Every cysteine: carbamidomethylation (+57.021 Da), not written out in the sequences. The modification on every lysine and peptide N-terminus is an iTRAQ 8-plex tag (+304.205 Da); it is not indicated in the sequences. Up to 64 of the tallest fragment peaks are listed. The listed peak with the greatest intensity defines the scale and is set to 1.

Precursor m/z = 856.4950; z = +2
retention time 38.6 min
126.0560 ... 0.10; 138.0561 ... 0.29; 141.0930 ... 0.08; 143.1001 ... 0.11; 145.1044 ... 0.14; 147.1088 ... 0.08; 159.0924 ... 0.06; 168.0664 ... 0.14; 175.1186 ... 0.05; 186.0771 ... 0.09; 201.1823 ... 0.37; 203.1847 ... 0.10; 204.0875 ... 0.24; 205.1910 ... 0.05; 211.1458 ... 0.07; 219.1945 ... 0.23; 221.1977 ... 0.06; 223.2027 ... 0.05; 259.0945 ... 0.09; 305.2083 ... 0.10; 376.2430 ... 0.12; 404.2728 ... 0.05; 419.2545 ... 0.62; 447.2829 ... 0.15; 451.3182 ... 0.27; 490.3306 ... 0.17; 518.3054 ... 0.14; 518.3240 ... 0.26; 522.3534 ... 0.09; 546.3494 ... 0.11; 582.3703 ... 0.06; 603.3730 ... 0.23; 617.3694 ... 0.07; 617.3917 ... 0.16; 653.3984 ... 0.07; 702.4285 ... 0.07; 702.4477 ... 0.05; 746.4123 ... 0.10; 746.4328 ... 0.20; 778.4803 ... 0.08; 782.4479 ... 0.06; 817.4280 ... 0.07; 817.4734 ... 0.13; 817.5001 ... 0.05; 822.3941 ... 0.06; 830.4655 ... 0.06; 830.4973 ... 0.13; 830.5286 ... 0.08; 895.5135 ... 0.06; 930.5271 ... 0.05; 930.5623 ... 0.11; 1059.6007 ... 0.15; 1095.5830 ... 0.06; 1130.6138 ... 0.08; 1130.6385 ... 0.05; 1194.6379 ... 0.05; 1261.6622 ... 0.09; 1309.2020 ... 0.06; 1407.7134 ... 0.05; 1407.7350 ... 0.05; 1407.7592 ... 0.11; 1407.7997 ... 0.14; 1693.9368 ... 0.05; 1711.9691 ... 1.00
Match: NVVEALEAMK (prob. 99%)
Theoretical neutral mass: 1710.9800 Da
Precursor neutral mass: 1710.975 Da
Order not fixed by the main ion series: none
Peak annotations: 451.3182 = y(1) | 653.3984 = y(3) | 782.4479 = y(4) | 895.5135 = y(5) | 1095.5830 = y(7) | 419.2545 = b(1) | 518.3240 = b(2) | 617.3917 = b(3) | 746.4328 = b(4) | 817.4734 = b(5) | 930.5623 = b(6) | 1059.6007 = b(7) | 1130.6385 = b(8) | 1261.6622 = b(9) | 490.3306 = a(2)

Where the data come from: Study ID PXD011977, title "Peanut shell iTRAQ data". Taxonomy: Arachis hypogaea. Experimental condition: run type: fraction series; material: shell; extract: high-pH reversed-phase peptide fraction; itraq channels: mixed treatment conditions. Cleaved with trypsin. Instrument for these spectra: TripleTOF 5600.